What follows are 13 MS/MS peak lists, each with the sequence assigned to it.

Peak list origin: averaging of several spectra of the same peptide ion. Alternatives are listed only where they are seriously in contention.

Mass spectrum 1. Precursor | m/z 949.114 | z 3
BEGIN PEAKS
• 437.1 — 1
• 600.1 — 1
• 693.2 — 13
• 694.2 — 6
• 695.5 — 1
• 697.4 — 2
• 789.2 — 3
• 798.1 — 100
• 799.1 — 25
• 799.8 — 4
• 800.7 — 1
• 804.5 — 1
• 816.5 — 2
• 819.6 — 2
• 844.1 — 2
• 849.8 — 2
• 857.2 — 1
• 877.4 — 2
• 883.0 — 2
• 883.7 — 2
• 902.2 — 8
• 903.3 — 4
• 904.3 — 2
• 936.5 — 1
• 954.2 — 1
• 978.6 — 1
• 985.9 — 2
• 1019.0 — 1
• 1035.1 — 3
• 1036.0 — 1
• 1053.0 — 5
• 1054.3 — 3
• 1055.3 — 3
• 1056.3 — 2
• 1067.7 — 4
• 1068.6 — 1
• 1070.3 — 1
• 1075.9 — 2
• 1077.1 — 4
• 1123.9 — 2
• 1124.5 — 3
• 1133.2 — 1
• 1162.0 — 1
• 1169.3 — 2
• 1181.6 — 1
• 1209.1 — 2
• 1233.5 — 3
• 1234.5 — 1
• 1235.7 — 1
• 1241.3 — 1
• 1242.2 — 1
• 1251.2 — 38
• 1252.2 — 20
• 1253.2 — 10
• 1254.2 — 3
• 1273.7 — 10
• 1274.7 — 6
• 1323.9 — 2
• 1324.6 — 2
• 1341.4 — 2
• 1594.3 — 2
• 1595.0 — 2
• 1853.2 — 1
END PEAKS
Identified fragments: 693.2 [y7]; 798.1 [y14++]; 883.0 [y23+++]; 1035.1 [b9]; 1036.0 [b9 13C]; 1077.1 [b18++]; 1123.9 [y19++]; 1251.2 [b11]; 1252.2 [b11 13C]; 1273.7 [y22++]; 1323.9 [y23++]; 1341.4 [y12]
ID: TPTPSDLYC(+57.02)TDPRPLYC(+57.02)DGPLPGPR 0.90

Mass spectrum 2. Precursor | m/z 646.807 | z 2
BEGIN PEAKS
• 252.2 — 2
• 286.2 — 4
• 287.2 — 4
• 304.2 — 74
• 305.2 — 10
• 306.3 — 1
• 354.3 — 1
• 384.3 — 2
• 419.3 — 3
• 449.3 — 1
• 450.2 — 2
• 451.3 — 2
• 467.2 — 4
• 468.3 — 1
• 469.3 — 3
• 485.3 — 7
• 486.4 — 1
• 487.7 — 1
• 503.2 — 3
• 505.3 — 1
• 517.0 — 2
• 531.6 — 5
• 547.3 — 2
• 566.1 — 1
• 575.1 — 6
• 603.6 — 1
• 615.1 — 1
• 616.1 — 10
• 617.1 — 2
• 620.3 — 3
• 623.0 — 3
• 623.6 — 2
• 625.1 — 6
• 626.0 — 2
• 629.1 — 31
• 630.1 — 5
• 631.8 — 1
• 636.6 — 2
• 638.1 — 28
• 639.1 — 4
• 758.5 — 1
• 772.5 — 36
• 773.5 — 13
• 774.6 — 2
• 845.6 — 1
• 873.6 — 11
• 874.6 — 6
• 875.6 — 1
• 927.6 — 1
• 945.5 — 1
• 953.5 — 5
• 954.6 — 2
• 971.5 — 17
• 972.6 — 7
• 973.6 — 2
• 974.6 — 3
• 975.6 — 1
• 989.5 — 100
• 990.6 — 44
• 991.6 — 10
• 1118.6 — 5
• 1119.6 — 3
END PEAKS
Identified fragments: 286.2 [y2-H2O]; 287.2 [y2-NH3]; 304.2 [y2]; 419.3 [y3]; 503.2 [b6-H2O]; 531.6 [y9++]; 575.1 [y10++]; 638.1 [prec-H2O++]; 772.5 [y6]; 773.5 [y6 13C]; 873.6 [y7]; 971.5 [b10-H2O]; 974.6 [y8]; 975.6 [y8 13C]; 989.5 [b10]; 990.6 [b10 13C]; 1118.6 [b11]; 1119.6 [b11 13C]
ID: SGSSTTPQKDER 0.99

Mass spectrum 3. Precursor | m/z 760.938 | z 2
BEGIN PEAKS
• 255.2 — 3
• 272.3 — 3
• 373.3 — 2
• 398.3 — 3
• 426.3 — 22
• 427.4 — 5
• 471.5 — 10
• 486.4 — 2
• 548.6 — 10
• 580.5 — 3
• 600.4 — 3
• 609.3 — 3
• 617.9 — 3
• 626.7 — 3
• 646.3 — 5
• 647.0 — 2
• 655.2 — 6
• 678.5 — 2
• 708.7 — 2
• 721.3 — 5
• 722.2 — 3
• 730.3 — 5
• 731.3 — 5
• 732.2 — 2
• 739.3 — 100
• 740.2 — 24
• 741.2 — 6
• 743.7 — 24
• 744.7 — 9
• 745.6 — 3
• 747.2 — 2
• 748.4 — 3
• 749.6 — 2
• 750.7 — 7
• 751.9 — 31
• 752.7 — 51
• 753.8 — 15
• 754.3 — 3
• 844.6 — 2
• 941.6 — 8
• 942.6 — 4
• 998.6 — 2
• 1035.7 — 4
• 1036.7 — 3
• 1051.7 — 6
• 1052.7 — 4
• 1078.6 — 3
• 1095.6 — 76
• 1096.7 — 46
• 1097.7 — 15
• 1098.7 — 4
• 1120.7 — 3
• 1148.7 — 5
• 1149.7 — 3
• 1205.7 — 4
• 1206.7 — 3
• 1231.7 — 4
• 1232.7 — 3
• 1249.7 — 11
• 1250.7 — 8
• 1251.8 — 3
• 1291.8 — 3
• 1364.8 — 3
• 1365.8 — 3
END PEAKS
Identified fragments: 255.2 [y2-NH3]; 272.3 [y2]; 373.3 [y3]; 398.3 [a4]; 426.3 [b4]; 427.4 [b4 13C]; 471.5 [y8++]; 486.4 [y4]; 548.6 [y10++]; 580.5 [b6]; 600.4 [y5]; 751.9 [prec-H2O++]; 844.6 [y7]; 941.6 [y8]; 942.6 [y8 13C]; 998.6 [y9]; 1035.7 [b10]; 1036.7 [b10 13C]; 1078.6 [y10-NH3]; 1095.6 [y10]; 1096.7 [y10 13C]; 1120.7 [a11]; 1148.7 [b11]; 1149.7 [b11 13C]; 1231.7 [b12-H2O]; 1249.7 [b12]; 1250.7 [b12 13C]; 1291.8 [y12-NH3]
ID: VLGRPGPPFNITPR 0.99

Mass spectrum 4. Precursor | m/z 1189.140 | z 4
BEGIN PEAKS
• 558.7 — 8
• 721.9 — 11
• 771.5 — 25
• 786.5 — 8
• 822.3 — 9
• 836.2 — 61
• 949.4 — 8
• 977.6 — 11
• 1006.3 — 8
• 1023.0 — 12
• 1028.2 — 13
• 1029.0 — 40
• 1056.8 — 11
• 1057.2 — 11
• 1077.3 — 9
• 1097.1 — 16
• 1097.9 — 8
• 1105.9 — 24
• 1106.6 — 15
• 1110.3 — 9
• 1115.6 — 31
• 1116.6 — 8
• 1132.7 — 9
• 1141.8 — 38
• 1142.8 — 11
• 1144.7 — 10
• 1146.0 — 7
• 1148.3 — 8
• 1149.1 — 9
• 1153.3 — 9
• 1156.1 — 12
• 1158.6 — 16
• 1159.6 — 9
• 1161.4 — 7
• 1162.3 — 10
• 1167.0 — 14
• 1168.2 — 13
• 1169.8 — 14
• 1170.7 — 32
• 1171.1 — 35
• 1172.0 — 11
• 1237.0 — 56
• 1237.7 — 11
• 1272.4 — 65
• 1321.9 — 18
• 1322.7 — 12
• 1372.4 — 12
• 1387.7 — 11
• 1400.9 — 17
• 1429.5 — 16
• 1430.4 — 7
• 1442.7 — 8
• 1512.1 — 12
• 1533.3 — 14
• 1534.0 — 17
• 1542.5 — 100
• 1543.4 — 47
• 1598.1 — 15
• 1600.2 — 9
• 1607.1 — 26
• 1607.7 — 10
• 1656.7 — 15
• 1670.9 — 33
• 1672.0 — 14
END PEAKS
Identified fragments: 558.7 [y9++]; 721.9 [b13++]; 771.5 [b7-H2O or b14++]; 836.2 [b15++]; 977.6 [b18++]; 1006.3 [b19++]; 1029.0 [y30+++]; 1056.8 [b20++]; 1115.6 [y9]; 1116.6 [y9 13C]; 1132.7 [b22-H2O++]; 1141.8 [b22++]; 1237.0 [y23++]; 1272.4 [y24++]; 1321.9 [y25++]; 1372.4 [y26++]; 1400.9 [y27++]; 1429.5 [y28++]; 1442.7 [b13]; 1542.5 [y30++]; 1607.1 [y31++]; 1656.7 [y32++]; 1670.9 [b15]; 1672.0 [b15 13C]
ID: VREPLPPEGIQLLVEPEGGTVAPGGTVTLTC(+57.02)AISAQPPPQIHWIK 0.90

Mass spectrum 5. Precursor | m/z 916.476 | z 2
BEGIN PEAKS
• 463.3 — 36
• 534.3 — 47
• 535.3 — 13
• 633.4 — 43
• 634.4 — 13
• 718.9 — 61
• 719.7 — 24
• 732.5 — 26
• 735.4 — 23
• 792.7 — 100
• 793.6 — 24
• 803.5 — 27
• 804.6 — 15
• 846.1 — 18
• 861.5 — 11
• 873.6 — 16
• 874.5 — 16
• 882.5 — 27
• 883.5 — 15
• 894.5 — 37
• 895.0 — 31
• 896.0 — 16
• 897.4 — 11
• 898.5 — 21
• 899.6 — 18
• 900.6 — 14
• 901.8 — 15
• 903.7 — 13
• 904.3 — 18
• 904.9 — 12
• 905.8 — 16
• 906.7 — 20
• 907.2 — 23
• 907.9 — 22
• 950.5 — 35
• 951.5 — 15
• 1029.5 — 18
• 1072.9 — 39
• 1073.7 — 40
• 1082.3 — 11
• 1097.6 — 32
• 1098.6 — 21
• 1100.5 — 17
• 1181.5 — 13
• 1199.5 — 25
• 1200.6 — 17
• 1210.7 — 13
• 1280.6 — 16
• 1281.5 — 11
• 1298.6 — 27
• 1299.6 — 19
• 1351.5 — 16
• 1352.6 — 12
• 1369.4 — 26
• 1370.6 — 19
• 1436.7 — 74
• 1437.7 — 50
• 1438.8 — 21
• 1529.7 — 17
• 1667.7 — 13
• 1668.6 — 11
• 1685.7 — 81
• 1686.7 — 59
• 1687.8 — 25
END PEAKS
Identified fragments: 463.3 [y4]; 534.3 [y5]; 535.3 [y5 13C]; 633.4 [y6]; 634.4 [y6 13C]; 718.9 [y13++]; 732.5 [y7]; 735.4 [b6]; 792.7 [y14++]; 803.5 [y8]; 804.6 [y8 13C]; 882.5 [b7]; 883.5 [b7 13C]; 950.5 [y9]; 951.5 [y9 13C]; 1029.5 [b8]; 1097.6 [y10]; 1098.6 [y10 13C]; 1100.5 [b9]; 1199.5 [b10]; 1200.6 [b10 13C]; 1210.7 [y11]; 1280.6 [b11-H2O]; 1281.5 [b11-H2O 13C]; 1298.6 [b11]; 1299.6 [b11 13C]; 1436.7 [y13]; 1437.7 [y13 13C]; 1529.7 [b13]
ID: TFFPELFFAVVAC(+57.02)GVK 0.99

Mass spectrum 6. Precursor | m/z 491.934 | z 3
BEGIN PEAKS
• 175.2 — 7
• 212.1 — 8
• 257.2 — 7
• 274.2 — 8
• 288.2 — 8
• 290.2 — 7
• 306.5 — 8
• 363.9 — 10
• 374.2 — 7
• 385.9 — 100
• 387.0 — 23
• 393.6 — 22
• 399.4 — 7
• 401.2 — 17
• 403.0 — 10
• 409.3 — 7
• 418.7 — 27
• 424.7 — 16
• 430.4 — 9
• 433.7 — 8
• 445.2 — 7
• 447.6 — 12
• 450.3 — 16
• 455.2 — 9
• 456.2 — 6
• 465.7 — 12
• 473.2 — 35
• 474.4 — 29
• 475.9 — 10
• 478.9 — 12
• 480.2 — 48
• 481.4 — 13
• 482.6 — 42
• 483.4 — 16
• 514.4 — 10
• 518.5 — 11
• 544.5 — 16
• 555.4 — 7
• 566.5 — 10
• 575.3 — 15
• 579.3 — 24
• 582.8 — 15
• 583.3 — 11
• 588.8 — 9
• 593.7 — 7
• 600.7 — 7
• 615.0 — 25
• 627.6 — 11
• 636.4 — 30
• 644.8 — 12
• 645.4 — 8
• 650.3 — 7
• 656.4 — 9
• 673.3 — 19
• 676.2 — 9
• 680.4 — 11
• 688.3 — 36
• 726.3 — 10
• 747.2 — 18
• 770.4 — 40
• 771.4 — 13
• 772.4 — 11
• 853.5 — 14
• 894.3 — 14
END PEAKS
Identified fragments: 257.2 [y2-NH3]; 274.2 [y2]; 393.6 [y7++]; 401.2 [b8++]; 430.4 [y4]; 450.3 [y8++]; 465.7 [b9++]; 478.9 [y9++]; 514.4 [y10++]; 544.5 [y5]; 575.3 [b6]; 600.7 [b12++]; 636.4 [y12++]; 650.3 [b13++]; 673.3 [y6]; 688.3 [b7 or y13++]
ID: VCPFAGILENGVVR 0.99

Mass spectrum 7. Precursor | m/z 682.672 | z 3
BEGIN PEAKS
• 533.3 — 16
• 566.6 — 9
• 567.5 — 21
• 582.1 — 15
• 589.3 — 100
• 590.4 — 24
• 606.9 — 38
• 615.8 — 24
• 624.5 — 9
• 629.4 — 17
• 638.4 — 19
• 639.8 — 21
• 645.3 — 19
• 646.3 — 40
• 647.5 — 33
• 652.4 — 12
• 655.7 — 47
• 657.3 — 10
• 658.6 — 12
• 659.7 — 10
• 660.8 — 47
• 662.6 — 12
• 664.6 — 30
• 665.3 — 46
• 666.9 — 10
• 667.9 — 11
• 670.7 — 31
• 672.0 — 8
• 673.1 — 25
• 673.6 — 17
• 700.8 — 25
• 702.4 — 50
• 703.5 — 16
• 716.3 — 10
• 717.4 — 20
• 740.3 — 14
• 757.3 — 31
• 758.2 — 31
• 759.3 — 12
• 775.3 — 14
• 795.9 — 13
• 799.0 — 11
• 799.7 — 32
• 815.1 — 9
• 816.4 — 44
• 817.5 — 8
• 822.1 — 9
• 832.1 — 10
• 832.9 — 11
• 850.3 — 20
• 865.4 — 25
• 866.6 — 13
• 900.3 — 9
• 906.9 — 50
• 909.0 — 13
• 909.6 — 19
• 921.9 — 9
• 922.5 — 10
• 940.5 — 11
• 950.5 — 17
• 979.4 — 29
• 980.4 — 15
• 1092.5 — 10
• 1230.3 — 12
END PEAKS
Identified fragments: 533.3 [y5]; 566.6 [y11++ or b11++]; 606.9 [b12-H2O++]; 615.8 [b12++]; 646.3 [y6]; 665.3 [b13++]; 700.8 [b14++]; 717.4 [y7]; 757.3 [b15++]; 815.1 [b16++]; 816.4 [y8]; 817.5 [y8 13C]; 850.3 [b17++]; 906.9 [b18++]; 950.5 [b19++]
ID: SYGGFSSTQDTVVALDALSK 0.90

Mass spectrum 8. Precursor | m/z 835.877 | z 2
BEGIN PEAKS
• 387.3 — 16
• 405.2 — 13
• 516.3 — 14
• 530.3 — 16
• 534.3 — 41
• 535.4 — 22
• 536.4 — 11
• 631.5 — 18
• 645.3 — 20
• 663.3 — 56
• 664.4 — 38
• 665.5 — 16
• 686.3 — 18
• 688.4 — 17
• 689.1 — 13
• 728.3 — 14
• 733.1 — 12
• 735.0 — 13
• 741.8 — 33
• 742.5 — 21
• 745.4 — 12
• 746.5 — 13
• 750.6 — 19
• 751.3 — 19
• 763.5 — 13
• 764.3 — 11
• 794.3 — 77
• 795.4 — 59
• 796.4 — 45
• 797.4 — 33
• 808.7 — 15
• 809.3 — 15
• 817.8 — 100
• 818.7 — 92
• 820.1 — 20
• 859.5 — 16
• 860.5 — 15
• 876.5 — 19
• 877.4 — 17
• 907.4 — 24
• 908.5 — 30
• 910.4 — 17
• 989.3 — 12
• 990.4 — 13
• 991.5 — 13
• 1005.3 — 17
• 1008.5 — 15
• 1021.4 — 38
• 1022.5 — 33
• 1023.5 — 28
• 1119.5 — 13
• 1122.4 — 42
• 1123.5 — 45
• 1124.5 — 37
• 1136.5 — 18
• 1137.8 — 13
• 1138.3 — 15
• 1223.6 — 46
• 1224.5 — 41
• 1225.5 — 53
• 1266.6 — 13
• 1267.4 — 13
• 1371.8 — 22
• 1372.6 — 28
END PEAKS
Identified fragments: 405.2 [y3]; 530.3 [b5-H2O]; 534.3 [y4]; 645.3 [y5-H2O]; 663.3 [y5]; 686.3 [y11++]; 794.3 [y6]; 859.5 [b8-H2O]; 907.4 [y7]; 990.4 [b9-H2O]; 1008.5 [b9]; 1119.5 [b10-H2O]; 1123.5 [y9]; 1124.5 [y9 13C]; 1224.5 [y10]; 1266.6 [b11]
ID: VAEFTTDLMEEEEK 0.99

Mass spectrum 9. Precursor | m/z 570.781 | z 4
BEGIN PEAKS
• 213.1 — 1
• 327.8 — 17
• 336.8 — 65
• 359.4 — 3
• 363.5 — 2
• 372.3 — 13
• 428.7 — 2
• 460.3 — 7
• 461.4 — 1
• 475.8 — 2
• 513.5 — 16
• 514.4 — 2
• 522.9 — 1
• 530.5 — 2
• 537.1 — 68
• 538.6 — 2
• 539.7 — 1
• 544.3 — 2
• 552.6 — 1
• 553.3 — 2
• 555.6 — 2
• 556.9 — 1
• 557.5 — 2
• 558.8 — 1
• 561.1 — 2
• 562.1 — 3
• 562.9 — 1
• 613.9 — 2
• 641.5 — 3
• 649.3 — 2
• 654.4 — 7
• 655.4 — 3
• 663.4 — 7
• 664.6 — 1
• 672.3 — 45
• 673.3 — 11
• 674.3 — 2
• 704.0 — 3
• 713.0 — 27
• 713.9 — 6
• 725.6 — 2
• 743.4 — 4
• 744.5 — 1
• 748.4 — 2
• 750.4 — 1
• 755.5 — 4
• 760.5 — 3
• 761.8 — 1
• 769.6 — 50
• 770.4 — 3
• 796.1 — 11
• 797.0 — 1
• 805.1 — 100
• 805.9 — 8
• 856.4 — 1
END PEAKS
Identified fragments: 327.8 [y6-H2O++]; 336.8 [y6++]; 359.4 [y3]; 372.3 [y7++]; 460.3 [y4]; 461.4 [y4 13C]; 561.1 [b5]; 663.4 [b13++]; 672.3 [y6]; 673.3 [y6 13C]; 704.0 [b14-H2O++]; 713.0 [b14++ or y20+++]; 743.4 [y7]; 744.5 [y7 13C]; 760.5 [b15-H2O++]; 769.6 [b15++]; 796.1 [b16-H2O++]; 805.1 [b16++]
ID: SGC(+57.02)QQAASEHGLVVIAPDTSPR 0.90

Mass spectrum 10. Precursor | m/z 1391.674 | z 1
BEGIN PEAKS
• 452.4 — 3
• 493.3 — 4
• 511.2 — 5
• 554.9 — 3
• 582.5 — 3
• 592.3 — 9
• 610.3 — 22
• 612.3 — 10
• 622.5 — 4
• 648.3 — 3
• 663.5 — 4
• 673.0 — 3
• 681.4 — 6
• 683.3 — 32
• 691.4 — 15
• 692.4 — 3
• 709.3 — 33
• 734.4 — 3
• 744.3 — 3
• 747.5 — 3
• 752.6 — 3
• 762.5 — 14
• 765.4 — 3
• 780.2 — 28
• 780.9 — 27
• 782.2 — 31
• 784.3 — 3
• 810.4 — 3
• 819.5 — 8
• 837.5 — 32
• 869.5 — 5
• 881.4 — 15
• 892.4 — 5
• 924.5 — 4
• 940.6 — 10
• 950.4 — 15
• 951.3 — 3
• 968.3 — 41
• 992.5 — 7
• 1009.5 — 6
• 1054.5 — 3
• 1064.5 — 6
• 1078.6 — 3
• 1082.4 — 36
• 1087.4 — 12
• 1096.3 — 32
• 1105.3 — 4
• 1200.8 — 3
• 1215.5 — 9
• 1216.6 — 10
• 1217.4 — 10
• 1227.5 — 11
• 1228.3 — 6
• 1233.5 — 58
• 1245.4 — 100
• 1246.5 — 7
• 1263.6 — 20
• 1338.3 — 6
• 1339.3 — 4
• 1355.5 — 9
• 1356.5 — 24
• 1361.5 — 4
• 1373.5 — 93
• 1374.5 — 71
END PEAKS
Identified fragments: 592.3 [b6-H2O]; 610.3 [b6]; 612.3 [y5]; 683.3 [y6]; 691.4 [b7-H2O]; 692.4 [b7-H2O 13C]; 709.3 [b7]; 780.2 [b8]; 782.2 [y7]; 837.5 [b9]; 881.4 [y8]; 950.4 [b10-H2O]; 951.3 [b10-H2O 13C]; 968.3 [b10]; 1082.4 [b11]; 1096.3 [y10]; 1215.5 [y11-H2O]; 1217.4 [a12]; 1227.5 [b12-H2O]; 1228.3 [b12-H2O 13C]; 1233.5 [y11]; 1245.4 [b12]; 1246.5 [b12 13C]; 1373.5 [prec-H2O]
ID: SAHSQVVAGMNYK 0.99

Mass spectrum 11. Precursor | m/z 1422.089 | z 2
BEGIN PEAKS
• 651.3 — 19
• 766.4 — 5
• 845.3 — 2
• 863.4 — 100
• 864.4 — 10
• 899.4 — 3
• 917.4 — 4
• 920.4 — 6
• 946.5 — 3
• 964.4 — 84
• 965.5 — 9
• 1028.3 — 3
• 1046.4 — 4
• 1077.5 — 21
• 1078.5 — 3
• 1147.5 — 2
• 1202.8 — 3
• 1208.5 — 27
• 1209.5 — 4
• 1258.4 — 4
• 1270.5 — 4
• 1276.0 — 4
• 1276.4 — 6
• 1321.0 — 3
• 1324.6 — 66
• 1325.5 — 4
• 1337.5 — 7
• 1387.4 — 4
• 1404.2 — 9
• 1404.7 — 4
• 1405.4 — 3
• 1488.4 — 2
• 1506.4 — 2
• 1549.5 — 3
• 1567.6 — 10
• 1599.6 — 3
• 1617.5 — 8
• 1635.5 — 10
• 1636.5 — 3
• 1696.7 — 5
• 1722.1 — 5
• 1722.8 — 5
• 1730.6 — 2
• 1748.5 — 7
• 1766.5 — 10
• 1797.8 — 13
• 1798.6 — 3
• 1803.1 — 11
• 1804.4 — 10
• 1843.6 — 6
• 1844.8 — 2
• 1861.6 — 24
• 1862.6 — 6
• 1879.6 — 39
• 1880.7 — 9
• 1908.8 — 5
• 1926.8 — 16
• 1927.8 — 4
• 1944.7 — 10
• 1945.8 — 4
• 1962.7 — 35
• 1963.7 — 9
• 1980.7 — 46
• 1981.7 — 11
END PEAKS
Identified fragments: 651.3 [y5]; 766.4 [y6]; 845.3 [y7-H2O]; 863.4 [y7]; 864.4 [y7 13C]; 917.4 [b9]; 946.5 [y8-H2O]; 964.4 [y8]; 965.5 [y8 13C]; 1028.3 [b10-H2O]; 1046.4 [b10]; 1077.5 [y9]; 1078.5 [y9 13C]; 1147.5 [b11]; 1208.5 [y10]; 1209.5 [y10 13C]; 1258.4 [b12-H2O]; 1276.4 [b12]; 1321.0 [y23++]; 1337.5 [y11]; 1387.4 [b13-H2O]; 1506.4 [b14]; 1549.5 [y13-H2O]; 1567.6 [y13]; 1617.5 [b15-H2O]; 1635.5 [b15]; 1636.5 [b15 13C]; 1696.7 [y14]; 1766.5 [b16]; 1797.8 [y15]; 1861.6 [b17-H2O]; 1879.6 [b17]; 1880.7 [b17 13C]; 1908.8 [y16-H2O]; 1926.8 [y16]; 1927.8 [y16 13C]; 1962.7 [b18-H2O]; 1963.7 [b18-H2O 13C]; 1980.7 [b18]; 1981.7 [b18 13C]
ID: SDQGGETEIETEETEMLTPDMDTER 0.99

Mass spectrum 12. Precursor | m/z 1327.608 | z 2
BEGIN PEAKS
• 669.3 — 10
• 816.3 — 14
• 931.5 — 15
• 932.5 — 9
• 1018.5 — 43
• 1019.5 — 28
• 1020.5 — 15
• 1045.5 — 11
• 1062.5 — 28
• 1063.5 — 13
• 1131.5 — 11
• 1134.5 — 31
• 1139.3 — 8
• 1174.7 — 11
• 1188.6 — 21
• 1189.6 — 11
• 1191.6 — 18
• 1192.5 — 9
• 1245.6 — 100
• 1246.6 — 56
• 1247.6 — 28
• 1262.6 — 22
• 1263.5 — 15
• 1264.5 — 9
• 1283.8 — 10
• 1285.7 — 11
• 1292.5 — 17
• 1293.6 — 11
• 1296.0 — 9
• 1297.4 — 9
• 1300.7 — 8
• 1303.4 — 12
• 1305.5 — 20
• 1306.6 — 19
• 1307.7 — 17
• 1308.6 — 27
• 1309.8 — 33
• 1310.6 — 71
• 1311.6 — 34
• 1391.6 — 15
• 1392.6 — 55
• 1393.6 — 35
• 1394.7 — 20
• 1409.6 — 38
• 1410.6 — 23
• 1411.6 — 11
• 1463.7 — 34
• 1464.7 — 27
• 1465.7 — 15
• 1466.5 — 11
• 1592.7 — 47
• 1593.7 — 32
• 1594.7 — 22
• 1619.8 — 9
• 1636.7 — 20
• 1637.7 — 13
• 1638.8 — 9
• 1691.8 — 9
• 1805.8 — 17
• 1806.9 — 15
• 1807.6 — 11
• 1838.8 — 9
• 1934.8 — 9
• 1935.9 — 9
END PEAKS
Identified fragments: 669.3 [y5]; 816.3 [y6]; 931.5 [y7]; 932.5 [y7 13C]; 1018.5 [y8]; 1019.5 [y8 13C]; 1045.5 [b9-NH3]; 1062.5 [b9]; 1063.5 [b9 13C]; 1131.5 [y9]; 1139.3 [y20++]; 1188.6 [y10]; 1189.6 [y10 13C]; 1191.6 [b10]; 1192.5 [b10 13C]; 1245.6 [y11]; 1246.6 [y11 13C]; 1262.6 [b11]; 1263.5 [b11 13C]; 1391.6 [b12-H2O]; 1392.6 [y12]; 1393.6 [y12 13C]; 1409.6 [b12]; 1410.6 [b12 13C]; 1463.7 [y13]; 1464.7 [y13 13C]; 1592.7 [y14]; 1593.7 [y14 13C]; 1619.8 [b15-NH3]; 1636.7 [b15]; 1637.7 [b15 13C]; 1691.8 [y15]; 1805.8 [y16]; 1806.9 [y16 13C]; 1838.8 [b17]; 1934.8 [y17]; 1935.9 [y17 13C]
ID: VYDTQLENVEAFGGLSDFC(+57.02)NTFK 0.99

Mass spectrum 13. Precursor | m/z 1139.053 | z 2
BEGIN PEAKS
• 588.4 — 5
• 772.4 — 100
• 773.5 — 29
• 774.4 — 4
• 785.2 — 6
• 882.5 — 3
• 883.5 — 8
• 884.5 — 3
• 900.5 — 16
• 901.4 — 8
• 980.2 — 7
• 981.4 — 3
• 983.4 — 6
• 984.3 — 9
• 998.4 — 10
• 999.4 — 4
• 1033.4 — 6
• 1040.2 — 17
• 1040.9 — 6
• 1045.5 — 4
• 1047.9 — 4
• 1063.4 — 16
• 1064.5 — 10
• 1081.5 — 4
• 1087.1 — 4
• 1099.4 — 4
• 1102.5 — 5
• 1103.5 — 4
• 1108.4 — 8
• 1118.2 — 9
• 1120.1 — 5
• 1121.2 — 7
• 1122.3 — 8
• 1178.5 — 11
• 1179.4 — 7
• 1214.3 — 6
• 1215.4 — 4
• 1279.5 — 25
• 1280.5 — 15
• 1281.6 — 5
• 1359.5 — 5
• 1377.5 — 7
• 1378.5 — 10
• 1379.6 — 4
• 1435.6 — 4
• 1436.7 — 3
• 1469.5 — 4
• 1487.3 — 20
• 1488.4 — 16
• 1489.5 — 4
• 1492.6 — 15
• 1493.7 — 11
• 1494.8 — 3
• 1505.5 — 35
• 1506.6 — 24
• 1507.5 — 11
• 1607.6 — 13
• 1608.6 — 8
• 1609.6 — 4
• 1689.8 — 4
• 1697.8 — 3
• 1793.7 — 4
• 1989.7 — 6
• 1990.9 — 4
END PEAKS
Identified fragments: 588.4 [y6]; 772.4 [y8]; 773.5 [y8 13C]; 785.2 [b8]; 900.5 [y9]; 901.4 [y9 13C]; 983.4 [y20++]; 998.4 [b11]; 999.4 [b11 13C]; 1040.2 [y21++]; 1045.5 [y10-H2O]; 1063.4 [y10]; 1064.5 [y10 13C]; 1081.5 [b12-H2O]; 1099.4 [b12]; 1178.5 [y11]; 1179.4 [y11 13C]; 1279.5 [y12]; 1280.5 [y12 13C]; 1359.5 [b14-H2O]; 1377.5 [b14]; 1378.5 [y13]; 1379.6 [y13 13C]; 1435.6 [y14]; 1436.7 [y14 13C]; 1492.6 [y15]; 1493.7 [y15 13C]; 1505.5 [b15]; 1506.6 [b15 13C]; 1607.6 [y16]; 1608.6 [y16 13C]; 1793.7 [y18]; 1989.7 [b21]
ID: VVLGDSVDGGVTDYQPSGGADIR 0.99

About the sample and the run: The biological source of the sample is Rattus norvegicus. For these spectra the fragmentation method was CID. Fragment masses are of low resolution, good to about 0.5 m/z.